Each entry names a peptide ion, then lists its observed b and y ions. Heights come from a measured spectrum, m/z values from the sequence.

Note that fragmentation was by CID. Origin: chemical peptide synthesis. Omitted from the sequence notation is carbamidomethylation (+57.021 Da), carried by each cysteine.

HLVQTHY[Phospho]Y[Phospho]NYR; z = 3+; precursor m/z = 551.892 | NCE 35
(175.1190 400) <y_1>
(239.6423 100) <b_4++>
(251.1503 3701) <b_2>
(290.1661 200) <b_5++>
(338.1823 700) <y_2>
(348.1311 100) <y_4++>
(350.2187 1000) <b_3>
(358.6956 1200) <b_6++>
(452.2252 900) <y_3>
(469.6459 500) <y_5++>
(478.2773 900) <b_4>
(480.2104 1500) <b_7++>
(538.1754 2300) <y_6++>
(579.3250 800) <b_5>
(588.6992 1400) <y_7++>
(601.7252 300) <b_8++>
(652.7285 100) <y_8++>
(658.7467 1000) <b_9++>
(695.2549 1100) <y_4>
(702.2627 10000) <y_9++>
(716.3839 200) <b_6>
(740.2783 1100) <b_10++>
(758.8047 5801) <y_10++>
(938.2845 2000) <y_5>
(1075.3434 400) <y_6>
(1176.3911 400) <y_7>

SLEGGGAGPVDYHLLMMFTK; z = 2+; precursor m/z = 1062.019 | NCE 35
(387.1874 100) <b_4>
(395.2289 1400) <y_3>
(501.2303 200) <b_6>
(526.2694 2600) <y_4>
(572.2675 700) <b_7>
(629.2889 600) <b_8>
(649.8172 100) <y_10++>
(657.3099 3301) <y_5>
(677.3253 300) <b_14++>
(699.3514 200) <y_11++>
(726.3417 200) <b_9>
(733.8674 100) <b_15++>
(747.8778 1300) <y_12++>
(770.3939 3601) <y_6>
(776.3885 2900) <y_13++>
(799.3876 400) <b_16++>
(811.9071 2200) <y_14++>
(825.4101 1000) <b_10>
(840.4178 3301) <y_15++>
(864.9078 200) <b_17++>
(868.9286 2600) <y_16++>
(883.4780 2800) <y_7>
(897.4393 10000) <y_17++>
(938.4420 400) <b_18++>
(940.4371 2800) <b_11>
(961.9606 6099) <y_18++>
(988.9659 900) <b_19++>
(1018.5026 1300) <y_19++>
(1020.5369 3999) <y_8>
(1103.5004 300) <b_12>
(1183.6002 8599) <y_9>
(1240.5593 2000) <b_13>
(1298.6272 5098) <y_10>
(1353.6433 3101) <b_14>
(1397.6956 700) <y_11>
(1466.7274 3301) <b_15>
(1494.7484 6299) <y_12>
(1551.7698 8301) <y_13>
(1597.7679 2500) <b_16>
(1622.8069 1200) <y_14>
(1679.8284 700) <y_15>
(1728.8083 1600) <b_17>
(1736.8499 300) <y_16>
(1793.8713 500) <y_17>
(1875.8768 700) <b_18>
(1976.9244 200) <b_19>

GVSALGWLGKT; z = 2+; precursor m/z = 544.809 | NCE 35
(244.1292 526) <b_3>
(248.1605 789) <y_2>
(305.1819 1316) <y_3>
(315.1663 526) <b_4>
(418.2660 1316) <y_4>
(428.2504 4473) <b_5>
(466.7636 789) <y_9++>
(485.2718 10000) <b_6>
(604.3453 526) <y_5>
(661.3668 3420) <y_6>
(671.3511 2632) <b_7>
(774.4509 789) <y_7>
(784.4352 3157) <b_8>
(841.4567 1842) <b_9>
(845.4880 263) <y_8>
(932.5200 1316) <y_9>
(969.5516 4211) <b_10>

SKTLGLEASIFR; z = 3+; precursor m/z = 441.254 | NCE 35
(159.0946 300) <b_3++>
(175.1190 800) <y_1>
(215.6366 400) <b_4++>
(216.1343 1400) <b_2>
(218.1394 400) <y_3++>
(261.6554 1500) <y_4++>
(297.1739 2700) <y_5++>
(300.6894 2000) <b_6++>
(317.1819 100) <b_3>
(322.1874 8599) <y_2>
(361.6952 1500) <y_6++>
(365.2107 7202) <b_7++>
(400.7292 9102) <b_8++>
(418.2372 600) <y_7++>
(430.2660 2400) <b_4>
(435.2714 4900) <y_3>
(446.7480 200) <y_8++>
(487.2875 2600) <b_5>
(500.7873 2500) <b_10++>
(503.2900 300) <y_9++>
(522.3035 10000) <y_4>
(553.8138 1000) <y_10++>
(574.3215 200) <b_11++>
(593.3406 6299) <y_5>
(600.3715 4399) <b_6>
(617.8613 200) <y_11++>
(722.3832 1200) <y_6>
(729.4141 3501) <b_7>
(800.4512 1000) <b_8>
(887.4833 300) <b_9>

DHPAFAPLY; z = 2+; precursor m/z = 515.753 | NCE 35
(182.0812 2500) <y_1>
(211.0951 400) <b_4++>
(253.0931 200) <b_2>
(295.1652 400) <y_2>
(368.6743 3101) <b_7++>
(392.2180 5400) <y_3>
(421.1830 100) <b_4>
(425.2163 3000) <b_8++>
(463.2551 1700) <y_4>
(568.2514 1899) <b_5>
(610.3235 100) <y_5>
(639.2885 6899) <b_6>
(681.3607 200) <y_6>
(736.3413 600) <b_7>
(778.4134 300) <y_7>
(849.4254 10000) <b_8>